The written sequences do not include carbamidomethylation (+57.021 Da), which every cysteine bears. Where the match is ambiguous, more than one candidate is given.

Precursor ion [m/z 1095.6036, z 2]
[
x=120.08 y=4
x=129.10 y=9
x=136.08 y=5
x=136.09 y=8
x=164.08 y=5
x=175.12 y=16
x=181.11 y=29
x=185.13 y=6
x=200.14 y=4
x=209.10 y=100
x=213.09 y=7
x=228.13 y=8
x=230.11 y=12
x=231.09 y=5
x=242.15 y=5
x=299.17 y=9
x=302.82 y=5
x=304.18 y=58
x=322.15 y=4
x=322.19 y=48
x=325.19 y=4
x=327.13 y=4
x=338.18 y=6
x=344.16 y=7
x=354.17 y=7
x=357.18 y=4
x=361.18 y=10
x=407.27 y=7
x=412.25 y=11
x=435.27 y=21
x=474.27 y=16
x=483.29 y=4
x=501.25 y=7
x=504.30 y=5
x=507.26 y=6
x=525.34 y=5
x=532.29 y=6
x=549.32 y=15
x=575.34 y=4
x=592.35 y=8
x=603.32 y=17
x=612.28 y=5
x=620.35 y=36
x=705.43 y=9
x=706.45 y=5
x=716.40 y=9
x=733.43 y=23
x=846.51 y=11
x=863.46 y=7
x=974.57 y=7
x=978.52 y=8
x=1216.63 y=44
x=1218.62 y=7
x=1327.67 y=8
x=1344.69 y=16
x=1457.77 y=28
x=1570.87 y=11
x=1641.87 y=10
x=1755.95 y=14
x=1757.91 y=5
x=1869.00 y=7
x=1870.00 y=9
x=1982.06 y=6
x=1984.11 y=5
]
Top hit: HALLNAIIQPQQFIEIGER
Confidence: very strong
Chemical formula: C99H160N28O28 | Calculated monoisotopic mass: 2189.1957 Da | Mass error: -1.4 ppm | Intensity explained: 81% | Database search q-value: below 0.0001 | Source protein: Formate dehydrogenase-O, major subunit (fdoG, B4F0S4) | Taxon: Proteus mirabilis | Measured neutral mass: 2189.193 Da | Order taken from the database: H1-A2, P10-Q12, I14-E15, G17-E18
Peak assignments: 120.08 is immonium F | 175.12 is y1 | 181.11 is a2 | 185.13 is AL internal | 200.14 is LN-CO internal | 209.10 is b2 | 228.13 is LN internal | 242.15 is IQ internal | 299.17 is LNA internal | 304.18 is b3-H2O | 322.19 is b3 | 344.16 is y3-NH3 | 354.17 is QPQ internal | 361.18 is y3 | 407.27 is a4 | 412.25 is ALLN internal | 435.27 is b4 | 474.27 is y4 | 501.25 is PQQF internal | 532.29 is b5-NH3 | 549.32 is b5 | 592.35 is a6 | 603.32 is b6-NH3 | 620.35 is b6 | 716.40 is y6 | 733.43 is b7 | 846.51 is b8 | 863.46 is y7 | 974.57 is b9 | 1216.63 is y10 | 1327.67 is y11-NH3 | 1344.69 is y11 | 1457.77 is y12 | 1570.87 is y13 | 1641.87 is y14 | 1755.95 is y15 | 1869.00 is y16 | 1870.00 is b17-NH3

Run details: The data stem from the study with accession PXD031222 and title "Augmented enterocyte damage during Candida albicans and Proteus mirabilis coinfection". Species in the dataset: Candida albicans and Proteus mirabilis HI4320. Proteolytic enzyme: trypsin. The mass spectrometer used for acquisition was Q Exactive HF.